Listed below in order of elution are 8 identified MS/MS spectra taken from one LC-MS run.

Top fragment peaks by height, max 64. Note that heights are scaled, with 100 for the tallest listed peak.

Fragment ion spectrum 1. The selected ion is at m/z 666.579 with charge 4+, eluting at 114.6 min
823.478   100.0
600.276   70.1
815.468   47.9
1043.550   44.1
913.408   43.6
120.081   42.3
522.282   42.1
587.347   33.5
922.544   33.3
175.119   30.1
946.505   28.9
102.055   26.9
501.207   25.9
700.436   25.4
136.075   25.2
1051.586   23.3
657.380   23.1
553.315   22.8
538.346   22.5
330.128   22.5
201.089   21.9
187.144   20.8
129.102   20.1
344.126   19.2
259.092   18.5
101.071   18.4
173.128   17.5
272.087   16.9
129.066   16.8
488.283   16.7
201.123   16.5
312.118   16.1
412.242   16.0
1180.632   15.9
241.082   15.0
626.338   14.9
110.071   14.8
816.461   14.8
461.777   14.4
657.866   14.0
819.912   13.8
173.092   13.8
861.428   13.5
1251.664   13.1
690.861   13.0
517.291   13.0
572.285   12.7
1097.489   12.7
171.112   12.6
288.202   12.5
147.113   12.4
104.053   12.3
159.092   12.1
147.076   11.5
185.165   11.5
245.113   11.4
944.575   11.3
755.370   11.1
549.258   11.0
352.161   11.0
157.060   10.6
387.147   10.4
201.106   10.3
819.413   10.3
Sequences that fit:
#1 TFDHVPSEIGAEEAEEVGVEHLLR, probability 99%
Modified residues: none | Formula: C116H179N31O41
Matched peaks:
823.478   100.0 <y7>
600.276   70.1 <b5>
815.468   47.9 <?>
1043.550   44.1 <?>
913.408   43.6 <b8>
120.081   42.3 <imm F>
522.282   42.1 <?>
587.347   33.5 <?>
922.544   33.3 <y8>
175.119   30.1 <y1>
946.505   28.9 <?>
102.055   26.9 <imm E>
501.207   25.9 <b4>
700.436   25.4 <?>
136.075   25.2 <?>
1051.586   23.3 <y9>
657.380   23.1 <?>
553.315   22.8 <?>
538.346   22.5 <y4>
330.128   22.5 <int AEE>
201.089   21.9 <?>
187.144   20.8 <?>
129.102   20.1 <?>
344.126   19.2 <?>
259.092   18.5 <?>
101.071   18.4 <?>
173.128   17.5 <?>
272.087   16.9 <?>
129.066   16.8 <?>
488.283   16.7 <?>
201.123   16.5 <?>
312.118   16.1 <int AEE-H2O>
412.242   16.0 <y7²⁺>
1180.632   15.9 <y10>
241.082   15.0 <?>
626.338   14.9 <y11²⁺>
110.071   14.8 <imm H>
816.461   14.8 <?>
461.777   14.4 <y8²⁺>
657.866   14.0 <?>
819.912   13.8 <y15²⁺ M+1>
173.092   13.8 <?>
861.428   13.5 <?>
1251.664   13.1 <y11>
690.861   13.0 <y12²⁺>
517.291   13.0 <y9-H2O²⁺>
572.285   12.7 <a5>
1097.489   12.7 <?>
171.112   12.6 <?>
288.202   12.5 <y2>
147.113   12.4 <?>
104.053   12.3 <?>
159.092   12.1 <?>
147.076   11.5 <?>
185.165   11.5 <?>
245.113   11.4 <?>
944.575   11.3 <?>
755.370   11.1 <?>
549.258   11.0 <?>
352.161   11.0 <int DHV>
157.060   10.6 <?>
387.147   10.4 <?>
201.106   10.3 <?>
819.413   10.3 <y15²⁺>

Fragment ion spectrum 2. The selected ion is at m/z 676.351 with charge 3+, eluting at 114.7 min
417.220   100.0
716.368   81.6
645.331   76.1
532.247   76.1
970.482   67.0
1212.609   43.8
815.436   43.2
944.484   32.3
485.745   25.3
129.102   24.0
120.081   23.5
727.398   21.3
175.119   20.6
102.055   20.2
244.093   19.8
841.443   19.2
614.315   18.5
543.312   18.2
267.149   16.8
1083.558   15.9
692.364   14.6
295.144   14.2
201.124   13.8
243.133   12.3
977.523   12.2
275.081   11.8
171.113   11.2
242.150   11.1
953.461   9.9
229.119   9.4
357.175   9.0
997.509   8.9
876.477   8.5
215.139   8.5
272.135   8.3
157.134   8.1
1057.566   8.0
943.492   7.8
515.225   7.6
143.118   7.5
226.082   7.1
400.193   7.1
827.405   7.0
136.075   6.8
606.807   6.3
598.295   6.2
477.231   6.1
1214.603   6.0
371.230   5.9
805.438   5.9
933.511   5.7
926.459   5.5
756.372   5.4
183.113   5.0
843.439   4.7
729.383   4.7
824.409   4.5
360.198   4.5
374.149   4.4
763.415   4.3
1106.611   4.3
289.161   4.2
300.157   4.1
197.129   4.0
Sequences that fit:
#1 KLEQDINELEVALDGANR, probability 99%
Modified residues: none | Formula: C85H143N25O32
Matched peaks:
417.220   100.0 <y4>
716.368   81.6 <y7>
645.331   76.1 <y6>
532.247   76.1 <y5>
970.482   67.0 <b8>
1212.609   43.8 <b10>
815.436   43.2 <y8>
944.484   32.3 <y9>
485.745   25.3 <b8²⁺>
129.102   24.0 <?>
120.081   23.5 <?>
727.398   21.3 <b6>
175.119   20.6 <y1>
102.055   20.2 <imm E>
244.093   19.8 <int QD>
841.443   19.2 <b7>
614.315   18.5 <b5>
543.312   18.2 <?>
267.149   16.8 <?>
1083.558   15.9 <b9>
692.364   14.6 <?>
295.144   14.2 <?>
201.124   13.8 <int DI-CO>
243.133   12.3 <int LE>
977.523   12.2 <?>
275.081   11.8 <?>
171.113   11.2 <int VA>
242.150   11.1 <?>
953.461   9.9 <b8-NH3>
229.119   9.4 <int DI>
357.175   9.0 <int QDI>
997.509   8.9 <?>
876.477   8.5 <?>
215.139   8.5 <int LE-CO>
272.135   8.3 <y2-NH3>
157.134   8.1 <?>
1057.566   8.0 <y10>
943.492   7.8 <?>
515.225   7.6 <y5-NH3>
143.118   7.5 <int VA-CO>
226.082   7.1 <?>
400.193   7.1 <y4-NH3>
827.405   7.0 <?>
136.075   6.8 <?>
606.807   6.3 <b10²⁺>
598.295   6.2 <b10-NH3²⁺>
477.231   6.1 <b8-NH3²⁺>
1214.603   6.0 <?>
371.230   5.9 <b3>
805.438   5.9 <?>
933.511   5.7 <?>
926.459   5.5 <?>
756.372   5.4 <y14-NH3²⁺>
183.113   5.0 <?>
843.439   4.7 <?>
729.383   4.7 <?>
824.409   4.5 <b7-NH3>
360.198   4.5 <y3>
374.149   4.4 <?>
763.415   4.3 <?>
1106.611   4.3 <?>
289.161   4.2 <y2>
300.157   4.1 <int EVA>
197.129   4.0 <?>

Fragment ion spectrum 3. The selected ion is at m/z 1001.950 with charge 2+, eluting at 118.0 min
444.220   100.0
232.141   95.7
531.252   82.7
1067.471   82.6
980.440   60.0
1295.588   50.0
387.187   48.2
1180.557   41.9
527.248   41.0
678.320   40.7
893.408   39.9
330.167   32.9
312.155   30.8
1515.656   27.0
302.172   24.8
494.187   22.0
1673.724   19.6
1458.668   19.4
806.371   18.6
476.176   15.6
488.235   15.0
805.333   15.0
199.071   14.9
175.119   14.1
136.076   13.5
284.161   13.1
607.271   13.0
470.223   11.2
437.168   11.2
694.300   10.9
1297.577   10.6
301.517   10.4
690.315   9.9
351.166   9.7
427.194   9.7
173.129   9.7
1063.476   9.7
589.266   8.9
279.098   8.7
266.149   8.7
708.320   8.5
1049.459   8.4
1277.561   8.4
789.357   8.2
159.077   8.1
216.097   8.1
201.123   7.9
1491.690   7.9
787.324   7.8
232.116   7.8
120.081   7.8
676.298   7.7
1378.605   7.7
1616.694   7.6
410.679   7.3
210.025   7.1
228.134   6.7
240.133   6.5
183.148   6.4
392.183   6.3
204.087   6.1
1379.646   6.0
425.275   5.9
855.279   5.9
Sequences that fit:
#1 [+42.0106]-SSIGTGYDLSSSQFSPDGR, probability 99%
Modified residues: acetylation on the N-terminus | Formula: C84H127N23O34
Matched peaks:
444.220   100.0 <y4>
232.141   95.7 <y2>
531.252   82.7 <y5>
1067.471   82.6 <y10>
980.440   60.0 <y9>
1295.588   50.0 <y12>
387.187   48.2 <b4>
1180.557   41.9 <y11>
527.248   41.0 <b6-H2O>
678.320   40.7 <y6>
893.408   39.9 <y8>
330.167   32.9 <b3>
312.155   30.8 <b3-H2O>
1515.656   27.0 <y14>
302.172   24.8 <a3>
494.187   22.0 <?>
1673.724   19.6 <y16>
1458.668   19.4 <?>
806.371   18.6 <y7>
476.176   15.6 <?>
488.235   15.0 <b5>
805.333   15.0 <b8-H2O>
199.071   14.9 <b2-H2O>
175.119   14.1 <y1>
136.076   13.5 <imm Y>
284.161   13.1 <?>
607.271   13.0 <?>
470.223   11.2 <b5-H2O>
437.168   11.2 <int TGYD>
694.300   10.9 <?>
1297.577   10.6 <?>
301.517   10.4 <?>
690.315   9.9 <b7-H2O>
351.166   9.7 <?>
427.194   9.7 <y4-NH3>
173.129   9.7 <int SI-CO>
1063.476   9.7 <?>
589.266   8.9 <?>
279.098   8.7 <int YD>
266.149   8.7 <?>
708.320   8.5 <b7>
1049.459   8.4 <y10-H2O>
1277.561   8.4 <y12-H2O>
789.357   8.2 <y7-NH3>
159.077   8.1 <int GT>
216.097   8.1 <int SQ>
201.123   7.9 <int SI>
1491.690   7.9 <?>
787.324   7.8 <?>
232.116   7.8 <?>
120.081   7.8 <imm F>
676.298   7.7 <?>
1378.605   7.7 <?>
1616.694   7.6 <?>
410.679   7.3 <?>
210.025   7.1 <?>
228.134   6.7 <?>
240.133   6.5 <?>
183.148   6.4 <?>
392.183   6.3 <int YDL>
204.087   6.1 <?>
1379.646   6.0 <?>
425.275   5.9 <?>
855.279   5.9 <?>

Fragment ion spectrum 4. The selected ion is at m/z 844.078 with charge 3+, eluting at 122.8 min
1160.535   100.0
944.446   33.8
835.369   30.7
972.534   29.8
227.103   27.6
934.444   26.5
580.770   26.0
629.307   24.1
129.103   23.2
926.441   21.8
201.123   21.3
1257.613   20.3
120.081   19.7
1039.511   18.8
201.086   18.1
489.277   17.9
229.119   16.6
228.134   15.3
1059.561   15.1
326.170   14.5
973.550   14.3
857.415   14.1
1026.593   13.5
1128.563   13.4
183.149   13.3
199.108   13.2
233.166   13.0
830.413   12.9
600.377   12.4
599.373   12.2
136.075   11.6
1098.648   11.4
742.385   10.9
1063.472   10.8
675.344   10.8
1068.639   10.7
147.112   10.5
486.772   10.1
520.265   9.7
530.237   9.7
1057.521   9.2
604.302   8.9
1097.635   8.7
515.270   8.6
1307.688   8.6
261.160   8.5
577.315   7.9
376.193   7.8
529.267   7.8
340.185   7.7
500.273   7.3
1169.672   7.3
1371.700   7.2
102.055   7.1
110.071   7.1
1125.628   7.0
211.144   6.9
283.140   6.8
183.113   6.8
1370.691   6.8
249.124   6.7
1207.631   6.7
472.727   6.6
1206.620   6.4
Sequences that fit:
#1 TGAHYVIDSIAELPEVC[+57.0215]ADINSR, probability 99%
Modified residues: carbamidomethylation on C17 | Formula: C108H172N30O38S
Matched peaks:
1160.535   100.0 <y10>
944.446   33.8 <b9>
835.369   30.7 <y7>
972.534   29.8 <?>
227.103   27.6 <int PE>
934.444   26.5 <y8>
580.770   26.0 <y10²⁺>
629.307   24.1 <b6>
129.103   23.2 <?>
926.441   21.8 <b9-H2O>
201.123   21.3 <int SI>
1257.613   20.3 <b12>
120.081   19.7 <?>
1039.511   18.8 <b10-H2O>
201.086   18.1 <int AE>
489.277   17.9 <y4>
229.119   16.6 <int ID>
228.134   15.3 <int IN>
1059.561   15.1 <?>
326.170   14.5 <int PEV>
973.550   14.3 <?>
857.415   14.1 <b8>
1026.593   13.5 <?>
1128.563   13.4 <b11>
183.149   13.3 <int LP-CO>
199.108   13.2 <int PE-CO>
233.166   13.0 <?>
830.413   12.9 <?>
600.377   12.4 <?>
599.373   12.2 <?>
136.075   11.6 <imm Y>
1098.648   11.4 <?>
742.385   10.9 <b7>
1063.472   10.8 <y9>
675.344   10.8 <y6>
1068.639   10.7 <?>
147.112   10.5 <?>
486.772   10.1 <?>
520.265   9.7 <b10-H2O²⁺>
530.237   9.7 <b5>
1057.521   9.2 <b10>
604.302   8.9 <y5>
1097.635   8.7 <?>
515.270   8.6 <?>
1307.688   8.6 <?>
261.160   8.5 <?>
577.315   7.9 <?>
376.193   7.8 <y3>
529.267   7.8 <b10²⁺>
340.185   7.7 <int ELP>
500.273   7.3 <?>
1169.672   7.3 <?>
1371.700   7.2 <b13 M+1>
102.055   7.1 <imm E>
110.071   7.1 <imm H>
1125.628   7.0 <?>
211.144   6.9 <int LP>
283.140   6.8 <?>
183.113   6.8 <int SI-H2O>
1370.691   6.8 <b13>
249.124   6.7 <?>
1207.631   6.7 <?>
472.727   6.6 <b9²⁺>
1206.620   6.4 <?>

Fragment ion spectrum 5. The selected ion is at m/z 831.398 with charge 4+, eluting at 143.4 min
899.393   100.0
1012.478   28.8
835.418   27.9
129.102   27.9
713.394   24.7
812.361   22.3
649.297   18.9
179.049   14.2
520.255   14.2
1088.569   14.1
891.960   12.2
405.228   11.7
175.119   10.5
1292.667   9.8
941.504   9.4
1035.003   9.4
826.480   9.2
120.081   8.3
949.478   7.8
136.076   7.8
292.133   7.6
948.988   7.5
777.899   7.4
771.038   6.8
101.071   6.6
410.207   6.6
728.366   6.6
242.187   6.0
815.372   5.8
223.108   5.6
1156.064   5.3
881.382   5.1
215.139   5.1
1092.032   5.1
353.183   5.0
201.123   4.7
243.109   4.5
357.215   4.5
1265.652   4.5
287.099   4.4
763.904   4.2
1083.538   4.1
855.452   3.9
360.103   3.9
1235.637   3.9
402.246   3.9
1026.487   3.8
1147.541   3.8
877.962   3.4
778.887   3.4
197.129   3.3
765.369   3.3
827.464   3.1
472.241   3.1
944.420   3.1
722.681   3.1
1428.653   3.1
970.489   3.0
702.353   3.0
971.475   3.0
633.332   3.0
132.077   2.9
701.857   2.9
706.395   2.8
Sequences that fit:
#1 LKDDEVDELLREVDINGDNQISYEDMVR, probability 99%
Modified residues: none | Formula: C139H224N38O54S
Matched peaks:
899.393   100.0 <y7>
1012.478   28.8 <y8>
835.418   27.9 <b14²⁺>
129.102   27.9 <?>
713.394   24.7 <?>
812.361   22.3 <y6>
649.297   18.9 <y5>
179.049   14.2 <?>
520.255   14.2 <y4>
1088.569   14.1 <?>
891.960   12.2 <b15²⁺>
405.228   11.7 <y3>
175.119   10.5 <y1>
1292.667   9.8 <?>
941.504   9.4 <?>
1035.003   9.4 <b18²⁺>
826.480   9.2 <?>
120.081   8.3 <?>
949.478   7.8 <?>
136.076   7.8 <imm Y>
292.133   7.6 <?>
948.988   7.5 <b16²⁺>
777.899   7.4 <b13²⁺>
771.038   6.8 <b20³⁺>
101.071   6.6 <imm Q>
410.207   6.6 <?>
728.366   6.6 <b12²⁺>
242.187   6.0 <b2>
815.372   5.8 <b7>
223.108   5.6 <?>
1156.064   5.3 <b20²⁺>
881.382   5.1 <y7-H2O>
215.139   5.1 <?>
1092.032   5.1 <b19²⁺>
353.183   5.0 <?>
201.123   4.7 <int IS>
243.109   4.5 <int NQ>
357.215   4.5 <b3>
1265.652   4.5 <?>
287.099   4.4 <int NGD>
763.904   4.2 <?>
1083.538   4.1 <?>
855.452   3.9 <?>
360.103   3.9 <int DDE>
1235.637   3.9 <?>
402.246   3.9 <?>
1026.487   3.8 <b18-NH3²⁺>
1147.541   3.8 <b20-NH3²⁺>
877.962   3.4 <?>
778.887   3.4 <?>
197.129   3.3 <?>
765.369   3.3 <?>
827.464   3.1 <?>
472.241   3.1 <b4>
944.420   3.1 <b8>
722.681   3.1 <?>
1428.653   3.1 <?>
970.489   3.0 <?>
702.353   3.0 <?>
971.475   3.0 <?>
633.332   3.0 <?>
132.077   2.9 <?>
701.857   2.9 <?>
706.395   2.8 <?>

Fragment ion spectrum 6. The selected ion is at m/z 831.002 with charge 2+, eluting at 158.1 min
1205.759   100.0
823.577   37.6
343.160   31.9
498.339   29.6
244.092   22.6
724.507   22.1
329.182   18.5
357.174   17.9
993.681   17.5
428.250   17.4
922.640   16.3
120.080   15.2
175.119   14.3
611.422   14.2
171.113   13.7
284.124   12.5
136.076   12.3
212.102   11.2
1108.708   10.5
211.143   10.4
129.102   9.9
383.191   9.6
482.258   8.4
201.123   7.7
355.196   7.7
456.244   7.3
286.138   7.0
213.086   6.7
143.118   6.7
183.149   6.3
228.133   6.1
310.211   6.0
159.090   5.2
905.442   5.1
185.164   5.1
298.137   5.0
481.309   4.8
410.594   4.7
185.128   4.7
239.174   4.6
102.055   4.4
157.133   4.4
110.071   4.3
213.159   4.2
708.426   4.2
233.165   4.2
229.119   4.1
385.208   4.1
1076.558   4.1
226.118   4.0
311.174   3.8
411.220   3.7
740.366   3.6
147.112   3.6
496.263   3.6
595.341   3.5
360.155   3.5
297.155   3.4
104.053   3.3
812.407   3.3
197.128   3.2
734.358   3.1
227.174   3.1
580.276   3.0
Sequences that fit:
#1 VAGDLPDAVVIIPILR, probability 99%
Modified residues: none | Formula: C77H133N19O21
Matched peaks:
1205.759   100.0 <y11>
823.577   37.6 <y7>
343.160   31.9 <b4>
498.339   29.6 <y4>
244.092   22.6 <int AGD>
724.507   22.1 <y6>
329.182   18.5 <?>
357.174   17.9 <int AGDL>
993.681   17.5 <y9>
428.250   17.4 <a5>
922.640   16.3 <y8>
120.080   15.2 <?>
175.119   14.3 <y1>
611.422   14.2 <y5>
171.113   13.7 <b2>
284.124   12.5 <int PDA>
136.076   12.3 <?>
212.102   11.2 <?>
1108.708   10.5 <y10>
211.143   10.4 <int LP>
129.102   9.9 <?>
383.191   9.6 <int GDLP>
482.258   8.4 <int PDAVV>
201.123   7.7 <int DL-CO>
355.196   7.7 <?>
456.244   7.3 <b5>
286.138   7.0 <int GDL>
213.086   6.7 <int PD>
143.118   6.7 <a2>
183.149   6.3 <int LP-CO>
228.133   6.1 <b3>
310.211   6.0 <?>
159.090   5.2 <?>
905.442   5.1 <?>
185.164   5.1 <int VI-CO>
298.137   5.0 <?>
481.309   4.8 <y4-NH3>
410.594   4.7 <?>
185.128   4.7 <?>
239.174   4.6 <?>
102.055   4.4 <?>
157.133   4.4 <?>
110.071   4.3 <?>
213.159   4.2 <int VI>
708.426   4.2 <?>
233.165   4.2 <?>
229.119   4.1 <int DL>
385.208   4.1 <int DAVV>
1076.558   4.1 <?>
226.118   4.0 <?>
311.174   3.8 <?>
411.220   3.7 <?>
740.366   3.6 <?>
147.112   3.6 <?>
496.263   3.6 <?>
595.341   3.5 <int PDAVVI>
360.155   3.5 <?>
297.155   3.4 <?>
104.053   3.3 <?>
812.407   3.3 <?>
197.128   3.2 <?>
734.358   3.1 <?>
227.174   3.1 <int II>
580.276   3.0 <?>

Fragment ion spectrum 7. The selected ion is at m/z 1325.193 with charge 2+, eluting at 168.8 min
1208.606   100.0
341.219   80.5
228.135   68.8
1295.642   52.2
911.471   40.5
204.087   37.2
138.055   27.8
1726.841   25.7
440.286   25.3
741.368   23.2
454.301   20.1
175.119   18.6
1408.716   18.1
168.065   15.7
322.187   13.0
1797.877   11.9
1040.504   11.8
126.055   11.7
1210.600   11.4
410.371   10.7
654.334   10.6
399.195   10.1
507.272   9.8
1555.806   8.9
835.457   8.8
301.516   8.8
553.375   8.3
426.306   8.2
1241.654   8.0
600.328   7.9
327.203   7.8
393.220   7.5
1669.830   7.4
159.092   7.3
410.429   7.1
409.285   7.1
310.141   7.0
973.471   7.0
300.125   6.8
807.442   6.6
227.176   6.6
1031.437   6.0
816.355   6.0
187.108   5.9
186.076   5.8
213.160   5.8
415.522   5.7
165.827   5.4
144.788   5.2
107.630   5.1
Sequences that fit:
#1 INILVNNAAGNFLSPAEGLSFNAFR, probability 99%
Modified residues: none | Formula: C120H185N33O35
Matched peaks:
1208.606   100.0 <y11>
341.219   80.5 <b3>
228.135   68.8 <b2>
1295.642   52.2 <y12>
911.471   40.5 <y8>
204.087   37.2 <?>
138.055   27.8 <?>
1726.841   25.7 <y16>
440.286   25.3 <int NILV>
741.368   23.2 <y6>
454.301   20.1 <b4>
175.119   18.6 <y1>
1408.716   18.1 <y13>
168.065   15.7 <?>
322.187   13.0 <y2>
1797.877   11.9 <y17>
1040.504   11.8 <y9>
126.055   11.7 <?>
1210.600   11.4 <?>
410.371   10.7 <?>
654.334   10.6 <y5>
399.195   10.1 <int VNNA>
507.272   9.8 <y4>
1555.806   8.9 <y14>
835.457   8.8 <b8-NH3>
301.516   8.8 <?>
553.375   8.3 <b5>
426.306   8.2 <a4>
1241.654   8.0 <b12>
600.328   7.9 <?>
327.203   7.8 <int LVN>
393.220   7.5 <y3>
1669.830   7.4 <y15>
159.092   7.3 <?>
410.429   7.1 <?>
409.285   7.1 <?>
310.141   7.0 <?>
973.471   7.0 <?>
300.125   6.8 <?>
807.442   6.6 <?>
227.176   6.6 <int IL>
1031.437   6.0 <?>
816.355   6.0 <?>
187.108   5.9 <?>
186.076   5.8 <?>
213.160   5.8 <int LV>
415.522   5.7 <?>
165.827   5.4 <?>
144.788   5.2 <?>
107.630   5.1 <?>

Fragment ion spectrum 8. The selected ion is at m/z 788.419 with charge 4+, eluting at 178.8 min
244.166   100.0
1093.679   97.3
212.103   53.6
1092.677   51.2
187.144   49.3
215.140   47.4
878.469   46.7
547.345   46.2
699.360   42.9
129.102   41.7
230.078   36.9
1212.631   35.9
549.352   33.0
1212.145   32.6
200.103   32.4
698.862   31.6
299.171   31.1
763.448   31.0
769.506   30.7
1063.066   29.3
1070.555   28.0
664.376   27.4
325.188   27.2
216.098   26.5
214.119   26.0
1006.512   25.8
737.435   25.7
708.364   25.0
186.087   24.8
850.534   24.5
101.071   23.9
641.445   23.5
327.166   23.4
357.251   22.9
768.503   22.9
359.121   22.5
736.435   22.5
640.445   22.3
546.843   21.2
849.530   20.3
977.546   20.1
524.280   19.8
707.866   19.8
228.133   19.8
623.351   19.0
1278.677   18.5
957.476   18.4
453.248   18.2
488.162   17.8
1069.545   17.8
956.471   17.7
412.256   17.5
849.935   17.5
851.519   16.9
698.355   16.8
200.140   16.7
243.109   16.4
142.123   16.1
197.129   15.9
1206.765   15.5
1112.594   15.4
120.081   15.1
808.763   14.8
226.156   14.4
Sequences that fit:
#1 LTSQANIAQVLAELKEYATEVDVDFVRK, probability 90%
Modified residues: none | Formula: C140H228N36O46
Matched peaks:
244.166   100.0 <?>
1093.679   97.3 <?>
212.103   53.6 <?>
1092.677   51.2 <?>
187.144   49.3 <a2>
215.140   47.4 <b2>
878.469   46.7 <y7>
547.345   46.2 <?>
699.360   42.9 <?>
129.102   41.7 <y1-H2O>
230.078   36.9 <?>
1212.631   35.9 <?>
549.352   33.0 <y4>
1212.145   32.6 <y21²⁺>
200.103   32.4 <?>
698.862   31.6 <?>
299.171   31.1 <int ANI>
763.448   31.0 <y6>
769.506   30.7 <?>
1063.066   29.3 <y18²⁺>
1070.555   28.0 <?>
664.376   27.4 <y5>
325.188   27.2 <?>
216.098   26.5 <?>
214.119   26.0 <?>
1006.512   25.8 <y17²⁺>
737.435   25.7 <?>
708.364   25.0 <?>
186.087   24.8 <?>
850.534   24.5 <?>
101.071   23.9 <imm Q>
641.445   23.5 <?>
327.166   23.4 <?>
357.251   22.9 <?>
768.503   22.9 <?>
359.121   22.5 <?>
736.435   22.5 <?>
640.445   22.3 <?>
546.843   21.2 <?>
849.530   20.3 <?>
977.546   20.1 <y8>
524.280   19.8 <?>
707.866   19.8 <?>
228.133   19.8 <?>
623.351   19.0 <?>
1278.677   18.5 <y11>
957.476   18.4 <?>
453.248   18.2 <?>
488.162   17.8 <?>
1069.545   17.8 <?>
956.471   17.7 <?>
412.256   17.5 <int IAQV>
849.935   17.5 <y14²⁺>
851.519   16.9 <?>
698.355   16.8 <?>
200.140   16.7 <?>
243.109   16.4 <?>
142.123   16.1 <?>
197.129   15.9 <b2-H2O>
1206.765   15.5 <?>
1112.594   15.4 <y19²⁺>
120.081   15.1 <imm F>
808.763   14.8 <?>
226.156   14.4 <?>

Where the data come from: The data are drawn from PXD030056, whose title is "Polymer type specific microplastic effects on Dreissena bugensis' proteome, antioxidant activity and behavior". Biological source: Dreissena rostriformis bugensis. Conditions of this sample: material: digestive gland. The digest was prepared with trypsin. The mass spectrometer was Q Exactive HF-X.